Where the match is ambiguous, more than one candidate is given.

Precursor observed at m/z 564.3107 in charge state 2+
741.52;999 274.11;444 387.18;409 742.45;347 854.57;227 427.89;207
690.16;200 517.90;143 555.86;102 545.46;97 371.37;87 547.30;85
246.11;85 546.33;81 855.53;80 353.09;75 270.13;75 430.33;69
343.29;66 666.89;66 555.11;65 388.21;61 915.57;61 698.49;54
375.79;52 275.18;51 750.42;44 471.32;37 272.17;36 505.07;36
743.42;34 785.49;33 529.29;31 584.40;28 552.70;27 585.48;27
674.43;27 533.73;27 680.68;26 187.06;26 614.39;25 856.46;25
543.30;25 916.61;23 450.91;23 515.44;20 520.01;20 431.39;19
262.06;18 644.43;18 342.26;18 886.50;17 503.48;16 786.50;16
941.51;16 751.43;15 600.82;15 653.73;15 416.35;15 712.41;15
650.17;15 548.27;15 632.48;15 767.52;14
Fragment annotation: 343.29 y3; 430.33 y4; 543.30 y5; 741.52 y7; 371.37 y7(2+); 854.57 y8; 427.89 y8(2+); 274.11 b2; 387.18 b3; 698.49 b6; 785.49 b7; 246.11 a2; 388.21 b3 iso1; 431.39 y4 iso1; 742.45 y7 iso1; 786.50 b7 iso1; 855.53 y8 iso1
Best hit: SWLPTLSAPR (confident)
PTMs: none
Calculated monoisotopic mass: 1126.6135 Da
Intensity explained: 63%
Bonds covered: 5 of 9
Protein: Pherophorin domain-containing protein (CHLRE_02g142650v5, A0A2K3E425)
Taxon: Chlamydomonas reinhardtii

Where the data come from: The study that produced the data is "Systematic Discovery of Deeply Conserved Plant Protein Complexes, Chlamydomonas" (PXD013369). The sample was obtained from Chlamydomonas reinhardtii. Recorded for this sample: run type: fraction series; strain: UTEX 2337 (cell wall-less); material: whole cells; extract: nuclear extract (CelLytic PN kit); method: size exclusion fractionation (BioSep-SEC-s4000), Orbitrap Fusion; fraction: 34. Digestion was done with trypsin. The fragment scans are low resolution (about ±0.5 m/z).